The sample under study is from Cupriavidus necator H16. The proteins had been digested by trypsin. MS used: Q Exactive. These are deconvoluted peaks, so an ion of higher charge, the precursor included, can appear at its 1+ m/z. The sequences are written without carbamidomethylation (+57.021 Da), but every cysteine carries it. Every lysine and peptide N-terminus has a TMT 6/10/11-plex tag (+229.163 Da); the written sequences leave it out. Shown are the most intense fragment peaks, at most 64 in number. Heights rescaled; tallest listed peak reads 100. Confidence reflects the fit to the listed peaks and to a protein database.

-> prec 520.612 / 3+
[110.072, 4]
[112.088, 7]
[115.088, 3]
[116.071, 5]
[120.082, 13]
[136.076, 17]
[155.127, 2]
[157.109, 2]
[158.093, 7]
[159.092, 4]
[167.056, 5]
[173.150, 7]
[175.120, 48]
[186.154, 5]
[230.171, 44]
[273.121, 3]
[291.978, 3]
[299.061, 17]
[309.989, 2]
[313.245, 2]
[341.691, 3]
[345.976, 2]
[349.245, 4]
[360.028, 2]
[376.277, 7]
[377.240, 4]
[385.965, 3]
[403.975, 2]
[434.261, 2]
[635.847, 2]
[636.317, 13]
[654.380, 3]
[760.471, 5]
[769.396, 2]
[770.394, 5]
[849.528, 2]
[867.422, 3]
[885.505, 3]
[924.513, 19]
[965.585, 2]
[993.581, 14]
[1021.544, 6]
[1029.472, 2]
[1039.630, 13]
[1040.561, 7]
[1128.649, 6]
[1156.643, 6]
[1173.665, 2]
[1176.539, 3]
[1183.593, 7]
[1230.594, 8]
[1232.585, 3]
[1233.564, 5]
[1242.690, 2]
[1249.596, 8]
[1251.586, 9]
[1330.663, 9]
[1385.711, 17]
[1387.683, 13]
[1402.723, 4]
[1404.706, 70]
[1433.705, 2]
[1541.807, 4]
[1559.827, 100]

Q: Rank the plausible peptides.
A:
- FGSDKYNDR | very high

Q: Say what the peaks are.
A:
- y1, 175.120
- y5, 924.513
- y8, 1183.593
- b1, 377.240
- b2, 434.261
- b4, 636.317
- b5, 993.581
- b6, 1156.643
- b7^2, 635.847
- b8, 1385.711
- y1-H2O, 157.109
- y1-NH3, 158.093
- y2-NH3, 273.121
- a1, 349.245
- a5, 965.585
- a6, 1128.649
- precursor, 1559.827
- imm R-NH3, 112.088
- imm F, 120.082
- imm Y, 136.076
- intact tag, 230.171

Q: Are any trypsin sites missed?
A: 1: after K5.

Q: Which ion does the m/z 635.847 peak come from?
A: mz=635.847; ion=b7^2; description=the first 7 residues (FGSDKYN), charge 2+

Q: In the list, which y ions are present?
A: y1, y5 and y8.